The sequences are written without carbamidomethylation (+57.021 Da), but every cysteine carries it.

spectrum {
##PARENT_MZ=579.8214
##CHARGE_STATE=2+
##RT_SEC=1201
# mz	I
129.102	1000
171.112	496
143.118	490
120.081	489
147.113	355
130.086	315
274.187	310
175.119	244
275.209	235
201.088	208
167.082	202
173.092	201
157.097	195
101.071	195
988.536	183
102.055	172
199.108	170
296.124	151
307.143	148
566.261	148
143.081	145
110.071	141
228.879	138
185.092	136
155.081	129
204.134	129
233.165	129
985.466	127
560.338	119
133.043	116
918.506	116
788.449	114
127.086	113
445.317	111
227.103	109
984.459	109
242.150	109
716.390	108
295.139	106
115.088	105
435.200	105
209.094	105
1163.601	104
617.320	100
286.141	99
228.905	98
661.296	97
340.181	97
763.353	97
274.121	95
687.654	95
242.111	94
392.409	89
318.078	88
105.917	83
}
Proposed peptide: VAAEEVDAVKK
Estimated probability: 99%
Explained intensity: 39% | Cleavages seen: 7 of 10 | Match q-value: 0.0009
Ions assigned: 147.11 is y1+ +K; 275.21 is y2+ +K; 445.32 is y4+ +AV; 560.34 is y5+ +D; 788.45 is y7+ +EV; 988.54 is y9+ +AE; 171.11 is b2+ +VA; 242.15 is b3+ +A; 129.10 is y1-H2O+; 130.09 is y1-NH3+; 143.12 is a2+; 286.14 is VDA internal; 102.06 is immonium E

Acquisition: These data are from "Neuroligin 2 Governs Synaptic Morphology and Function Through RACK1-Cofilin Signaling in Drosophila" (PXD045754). The sample is from Drosophila melanogaster. The study asks how Drosophila Neuroligin 2 (DNlg2) controls F-actin assembly at the neuromuscular junction. Mass spectrometry was used to find DNlg2-interacting proteins. One experiment used GFP-Trap pull-down of EGFP-tagged DNlg2 against a GFP-only control. The other used GST pull-downs of the extracellular and intracellular DNlg2 fragments incubated with adult fly head lysate. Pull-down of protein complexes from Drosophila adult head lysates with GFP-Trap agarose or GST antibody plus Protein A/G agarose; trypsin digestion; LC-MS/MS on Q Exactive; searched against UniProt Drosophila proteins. The sample: extract: affinity pull-down. Protein digestion was performed with trypsin. The peptide ions were fragmented by HCD; the mass spectrometer was Q Exactive.